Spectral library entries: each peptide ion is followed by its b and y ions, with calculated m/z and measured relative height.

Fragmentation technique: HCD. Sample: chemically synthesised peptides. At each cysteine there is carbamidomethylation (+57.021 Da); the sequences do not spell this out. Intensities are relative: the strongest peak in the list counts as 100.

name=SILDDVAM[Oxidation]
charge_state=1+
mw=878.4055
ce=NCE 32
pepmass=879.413
# Ion m/z | intensity | Annotation
166.053 | 52 | y1
201.123 | 60 | b2
237.090 | 100 | y2
314.207 | 35 | b3
336.159 | 18 | y3
429.234 | 21 | b4
544.261 | 62 | b5
643.330 | 19 | b6
714.367 | 10 | b7

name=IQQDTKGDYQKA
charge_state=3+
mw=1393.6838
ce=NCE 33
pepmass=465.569
# Ion m/z | intensity | Annotation
218.150 | 100 | y2
242.150 | 50 | b2
346.208 | 7 | y3
370.208 | 3 | b3
405.211 | 8 | y7^2
455.735 | 25 | y8^2
485.235 | 5 | b4
509.272 | 22 | y4
513.249 | 18 | y9^2
577.278 | 22 | y10^2
641.307 | 15 | y11^2
681.320 | 44 | y6
809.415 | 11 | y7
910.463 | 11 | y8
1025.490 | 14 | y9

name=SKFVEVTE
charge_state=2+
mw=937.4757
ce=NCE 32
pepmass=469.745
# Ion m/z | intensity | Annotation
148.060 | 95 | y1
216.134 | 23 | b2
249.108 | 100 | y2
296.160 | 2 | b5^2
348.177 | 3 | y3
363.203 | 16 | b3
396.219 | 2 | b7^2
426.229 | 3 | y7^2
462.271 | 21 | b4
477.219 | 3 | y4
576.288 | 3 | y5
591.314 | 33 | b5
690.382 | 20 | b6
791.430 | 4 | b7

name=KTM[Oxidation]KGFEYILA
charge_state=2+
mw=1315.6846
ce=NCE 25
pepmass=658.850
# Ion m/z | intensity | Annotation
203.139 | 22 | y2
316.223 | 2 | y3
377.185 | 3 | b3
419.710 | 2 | b7^2
479.286 | 1 | y4
501.242 | 17 | b8^2
505.280 | 3 | b4
544.278 | 17 | y9^2
557.784 | 100 | b9^2
614.326 | 62 | b10^2
709.370 | 3 | b6
838.413 | 7 | b7
1001.476 | 12 | b8
1087.549 | 2 | y9
1114.560 | 34 | b9
1188.597 | 3 | y10

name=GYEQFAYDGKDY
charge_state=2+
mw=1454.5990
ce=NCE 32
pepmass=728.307
# Ion m/z | intensity | Annotation
182.081 | 28 | y1
221.092 | 100 | b2
297.108 | 22 | y2
350.135 | 48 | b3
380.661 | 2 | y6^2
416.180 | 30 | y7^2
425.203 | 26 | y3
478.193 | 12 | b4
482.225 | 69 | y4
597.251 | 66 | y5
625.262 | 11 | b5
696.299 | 6 | b6
760.315 | 56 | y6
831.352 | 55 | y7
859.362 | 2 | b7
978.420 | 43 | y8
1106.479 | 9 | y9
1235.521 | 10 | y10
1274.532 | 5 | b11

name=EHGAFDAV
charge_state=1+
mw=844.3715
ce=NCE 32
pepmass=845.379
# Ion m/z | intensity | Annotation
189.123 | 3 | y2
267.109 | 100 | b2
324.130 | 70 | b3
395.167 | 63 | b4
542.236 | 27 | b5
579.277 | 2 | y6
657.263 | 30 | b6
716.336 | 17 | y7
728.300 | 29 | b7

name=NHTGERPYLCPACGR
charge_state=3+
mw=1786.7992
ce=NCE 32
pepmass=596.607
# Ion m/z | intensity | Annotation
252.109 | 26 | b2
280.634 | 3 | y5^2
353.157 | 2 | b3
360.649 | 2 | y6^2
463.208 | 2 | y4
547.250 | 3 | y9^2
560.261 | 18 | y5
625.300 | 4 | y10^2
689.821 | 3 | y11^2
718.332 | 45 | y12^2
720.292 | 6 | y6
768.856 | 100 | y13^2
833.376 | 2 | y7
837.385 | 2 | y14^2
1093.492 | 7 | y9

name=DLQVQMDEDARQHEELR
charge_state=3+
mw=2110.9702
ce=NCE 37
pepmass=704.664
# Ion m/z | intensity | Annotation
175.119 | 44 | y1
229.118 | 38 | b2
288.203 | 48 | y2
357.177 | 29 | b3
417.246 | 16 | y3
519.776 | 100 | y8^2
577.289 | 19 | y9^2
641.810 | 48 | y10^2
683.347 | 8 | y5
699.324 | 24 | y11^2
764.844 | 48 | y12^2
811.406 | 14 | y6
828.873 | 56 | y13^2
848.373 | 6 | b14^2
878.408 | 89 | y14^2
942.437 | 21 | y15^2

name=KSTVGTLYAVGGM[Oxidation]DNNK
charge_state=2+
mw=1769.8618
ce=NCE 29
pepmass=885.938
# Ion m/z | intensity | Annotation
147.113 | 10 | y1
216.134 | 13 | b2
261.156 | 15 | y2
317.182 | 11 | b3
375.199 | 33 | y3
416.250 | 26 | b4
473.272 | 11 | b5
490.226 | 19 | y4
574.320 | 22 | b6
687.404 | 28 | b7
694.282 | 23 | y6
751.304 | 100 | y7
850.372 | 43 | y8
1020.572 | 53 | b10
1077.594 | 9 | b11
1084.473 | 78 | y10
1197.557 | 22 | y11
1281.651 | 10 | b13
1298.604 | 20 | y12
1355.626 | 70 | y13
1396.678 | 16 | b14
1454.694 | 16 | y14
1510.721 | 13 | b15
1555.742 | 12 | y15
1642.774 | 21 | y16

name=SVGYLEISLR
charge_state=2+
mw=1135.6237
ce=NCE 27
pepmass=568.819
# Ion m/z | intensity | Annotation
175.119 | 16 | y1
187.108 | 25 | b2
244.129 | 8 | b3
288.203 | 5 | y2
375.235 | 6 | y3
407.193 | 4 | b4
488.319 | 15 | y4
525.303 | 20 | y9^2
617.362 | 27 | y5
730.446 | 33 | y6
893.509 | 7 | y7
950.531 | 100 | y8